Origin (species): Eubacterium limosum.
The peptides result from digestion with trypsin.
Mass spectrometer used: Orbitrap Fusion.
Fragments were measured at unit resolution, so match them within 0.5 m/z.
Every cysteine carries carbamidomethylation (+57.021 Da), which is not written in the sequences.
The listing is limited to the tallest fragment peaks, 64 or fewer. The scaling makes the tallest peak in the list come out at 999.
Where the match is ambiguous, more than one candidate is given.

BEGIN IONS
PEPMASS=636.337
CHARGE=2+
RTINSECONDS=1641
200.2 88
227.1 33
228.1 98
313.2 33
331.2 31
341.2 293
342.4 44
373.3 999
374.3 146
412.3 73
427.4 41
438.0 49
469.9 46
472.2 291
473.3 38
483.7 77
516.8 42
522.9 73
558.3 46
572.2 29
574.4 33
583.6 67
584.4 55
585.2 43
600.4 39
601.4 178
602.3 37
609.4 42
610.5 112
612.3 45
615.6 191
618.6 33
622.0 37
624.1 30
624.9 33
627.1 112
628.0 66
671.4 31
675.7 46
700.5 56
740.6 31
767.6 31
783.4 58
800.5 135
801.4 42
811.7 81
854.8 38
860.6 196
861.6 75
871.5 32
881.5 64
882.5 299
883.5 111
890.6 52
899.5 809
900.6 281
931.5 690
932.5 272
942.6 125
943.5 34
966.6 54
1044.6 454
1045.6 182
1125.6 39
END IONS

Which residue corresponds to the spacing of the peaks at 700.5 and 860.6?
Peak-to-peak difference 160.1; matches cysteine (C) with carbamidomethylation, residue mass 160.0.

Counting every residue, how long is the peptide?
11 residues long.

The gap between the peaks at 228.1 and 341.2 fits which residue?
The two peaks differ by 113.1; this matches leucine or isoleucine (L/I), residue mass 113.1.

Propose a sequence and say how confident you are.
NLIACDIVPEK
Posterior probability: 99%

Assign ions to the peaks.
373.3: y3, 472.2: y4, 700.5: y6, 860.6: y7, 931.5: y8, 1044.6: y9, 522.9: y9++, 228.1: b2, 341.2: b3, 412.3: b4, 800.5: b7, 899.5: b8, 1125.6: b10, 783.4: b7-NH3, 881.5: b8-H2O, 882.5: b8-NH3, 200.2: a2, 313.2: a3, 374.3: y3 M+1, 473.3: y4 M+1, 801.4: b7 M+1, 861.6: y7 M+1, 883.5: b8-NH3 M+1, 900.6: b8 M+1, 932.5: y8 M+1, 1045.6: y9 M+1

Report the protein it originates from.
Sorbitol dehydrogenase (B2M23_05465, A0AAC9W2J0), residues 189 to 199; number of other genes with the same peptide: 2.

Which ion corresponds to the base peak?
m/z 373.3: y3, the last 3 residues (PEK), charge 1+.